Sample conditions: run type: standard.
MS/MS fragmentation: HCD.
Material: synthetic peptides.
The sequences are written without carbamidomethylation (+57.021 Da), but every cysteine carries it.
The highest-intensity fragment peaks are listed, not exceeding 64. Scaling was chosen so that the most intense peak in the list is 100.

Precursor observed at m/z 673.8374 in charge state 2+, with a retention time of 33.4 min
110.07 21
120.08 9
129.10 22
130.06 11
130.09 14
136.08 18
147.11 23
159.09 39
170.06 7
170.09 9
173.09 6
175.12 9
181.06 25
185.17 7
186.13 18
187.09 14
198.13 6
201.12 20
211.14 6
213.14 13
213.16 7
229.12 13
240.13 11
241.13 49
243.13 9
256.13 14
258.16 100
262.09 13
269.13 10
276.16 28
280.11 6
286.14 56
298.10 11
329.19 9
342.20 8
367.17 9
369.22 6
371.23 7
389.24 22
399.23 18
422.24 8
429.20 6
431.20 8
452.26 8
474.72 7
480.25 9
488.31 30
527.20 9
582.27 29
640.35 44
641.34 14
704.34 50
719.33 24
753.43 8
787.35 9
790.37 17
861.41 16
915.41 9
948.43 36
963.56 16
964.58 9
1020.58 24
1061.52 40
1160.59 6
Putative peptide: WVLSAAHCFQK
Confidence in the match: 0.99
Modified residues: only the fixed ones | Monoisotopic mass: 1345.6601 Da | Bond coverage: 9 of 10 | Observed mass: 1345.660 Da
Matched peaks: 110.07 immonium H, 120.08 immonium F, 129.10 y1-H2O, 130.09 y1-NH3, 147.11 y1, 159.09 immonium W, 258.16 a2, 367.17 int. SAAH, 371.23 int. VLSA, 422.24 y3, 474.72 y8^2, 582.27 y4, 719.33 y5, 790.37 y6, 861.41 y7, 948.43 y8, 1061.52 y9, 1160.59 y10